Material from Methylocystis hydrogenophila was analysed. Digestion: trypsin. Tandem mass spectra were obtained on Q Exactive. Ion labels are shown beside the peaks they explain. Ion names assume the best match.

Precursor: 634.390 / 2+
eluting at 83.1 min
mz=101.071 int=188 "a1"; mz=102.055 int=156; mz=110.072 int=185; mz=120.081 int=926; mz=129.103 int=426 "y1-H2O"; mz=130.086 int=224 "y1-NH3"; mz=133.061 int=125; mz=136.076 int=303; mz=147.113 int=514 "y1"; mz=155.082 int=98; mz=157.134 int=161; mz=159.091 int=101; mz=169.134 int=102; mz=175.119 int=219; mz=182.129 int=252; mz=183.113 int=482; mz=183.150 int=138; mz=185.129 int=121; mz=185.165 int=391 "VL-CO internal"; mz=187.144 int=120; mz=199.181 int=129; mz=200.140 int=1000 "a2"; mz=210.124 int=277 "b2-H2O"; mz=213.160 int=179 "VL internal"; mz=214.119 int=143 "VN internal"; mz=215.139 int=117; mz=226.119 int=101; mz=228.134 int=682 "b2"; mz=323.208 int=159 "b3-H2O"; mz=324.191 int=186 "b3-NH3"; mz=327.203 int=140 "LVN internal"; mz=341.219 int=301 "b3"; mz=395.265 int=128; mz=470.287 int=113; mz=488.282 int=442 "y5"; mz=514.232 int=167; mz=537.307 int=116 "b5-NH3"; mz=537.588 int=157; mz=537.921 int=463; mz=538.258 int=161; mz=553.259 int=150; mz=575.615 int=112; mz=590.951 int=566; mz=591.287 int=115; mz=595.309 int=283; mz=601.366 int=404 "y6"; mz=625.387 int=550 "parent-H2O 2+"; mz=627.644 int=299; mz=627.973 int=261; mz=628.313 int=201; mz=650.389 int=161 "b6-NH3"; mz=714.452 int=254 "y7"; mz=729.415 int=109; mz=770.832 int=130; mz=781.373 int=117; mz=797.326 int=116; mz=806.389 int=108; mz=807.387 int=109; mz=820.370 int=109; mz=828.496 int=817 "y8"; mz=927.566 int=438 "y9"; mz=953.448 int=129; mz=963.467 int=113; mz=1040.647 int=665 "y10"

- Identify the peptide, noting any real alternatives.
  1. QVLVNLIGNAVK | confident, 99%

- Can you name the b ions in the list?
  b2 and b3.

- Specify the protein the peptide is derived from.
  histidine kinase (F7D13_12965, A0ABX6EJB6, Methylocystis rosea), residues 184 to 195 (shared; other genes: 1).

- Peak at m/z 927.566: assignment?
  m/z: 927.566 | Ion: y9 | Description: the last 9 residues (VNLIGNAVK), charge 1+

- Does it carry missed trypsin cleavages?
  There are none.